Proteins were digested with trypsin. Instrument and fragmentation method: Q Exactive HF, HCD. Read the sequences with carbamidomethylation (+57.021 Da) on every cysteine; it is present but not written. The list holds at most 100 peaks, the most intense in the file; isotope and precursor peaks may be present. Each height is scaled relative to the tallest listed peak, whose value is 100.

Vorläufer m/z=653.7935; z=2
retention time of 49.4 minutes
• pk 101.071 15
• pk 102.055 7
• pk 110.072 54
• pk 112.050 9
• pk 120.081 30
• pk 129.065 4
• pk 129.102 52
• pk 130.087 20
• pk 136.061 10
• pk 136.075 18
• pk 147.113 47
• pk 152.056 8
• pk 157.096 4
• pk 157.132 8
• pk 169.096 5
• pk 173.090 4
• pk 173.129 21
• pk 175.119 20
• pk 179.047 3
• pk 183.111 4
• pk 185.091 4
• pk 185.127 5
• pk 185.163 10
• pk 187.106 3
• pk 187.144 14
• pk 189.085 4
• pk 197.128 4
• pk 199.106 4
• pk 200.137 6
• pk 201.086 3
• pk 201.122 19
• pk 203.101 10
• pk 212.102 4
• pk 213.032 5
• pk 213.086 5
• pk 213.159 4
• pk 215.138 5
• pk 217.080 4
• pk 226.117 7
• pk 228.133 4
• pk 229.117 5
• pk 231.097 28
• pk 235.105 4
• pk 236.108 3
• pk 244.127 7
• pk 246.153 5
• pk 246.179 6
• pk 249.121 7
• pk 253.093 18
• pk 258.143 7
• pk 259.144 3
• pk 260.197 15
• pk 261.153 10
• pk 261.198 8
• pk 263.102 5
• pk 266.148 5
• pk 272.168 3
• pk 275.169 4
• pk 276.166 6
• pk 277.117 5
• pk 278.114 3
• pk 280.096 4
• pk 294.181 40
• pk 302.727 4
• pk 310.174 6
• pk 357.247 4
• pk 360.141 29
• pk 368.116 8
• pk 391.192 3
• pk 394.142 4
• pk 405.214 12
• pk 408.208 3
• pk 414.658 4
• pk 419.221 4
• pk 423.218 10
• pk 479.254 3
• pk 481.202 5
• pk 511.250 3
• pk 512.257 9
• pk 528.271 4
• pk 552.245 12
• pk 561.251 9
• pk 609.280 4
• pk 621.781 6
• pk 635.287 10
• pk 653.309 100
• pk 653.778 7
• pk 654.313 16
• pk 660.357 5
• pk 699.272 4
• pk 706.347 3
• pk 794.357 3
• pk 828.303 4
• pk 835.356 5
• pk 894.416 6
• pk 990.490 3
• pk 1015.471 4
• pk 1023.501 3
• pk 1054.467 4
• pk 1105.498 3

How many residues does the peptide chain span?
11 residues in total.

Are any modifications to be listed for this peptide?
Yes, it carries oxidation on M6.

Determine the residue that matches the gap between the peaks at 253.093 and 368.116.
The peaks are 115.023 apart, matching aspartate (D) with residue mass 115.027.

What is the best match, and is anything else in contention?
HDDLAM[Oxidation]EAFNK (confidence 0.99)

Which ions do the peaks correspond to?
102.055 is imm(E), 110.072 is imm(H), 120.081 is imm(F), 129.102 is y1-H2O+, 130.087 is y1-NH3+, 147.113 is y1+, 244.127 is y2-NH3+, 253.093 is b2+, 261.153 is y2+, 368.116 is b3+, 391.192 is y3-NH3+, 414.658 is b7++, 479.254 is y4+, 481.202 is b4+, 552.245 is b5+, 621.781 is p-CH4SO++, 699.272 is b6+, 828.303 is b7+, 1054.467 is y9+, 1105.498 is y10-CH4SO+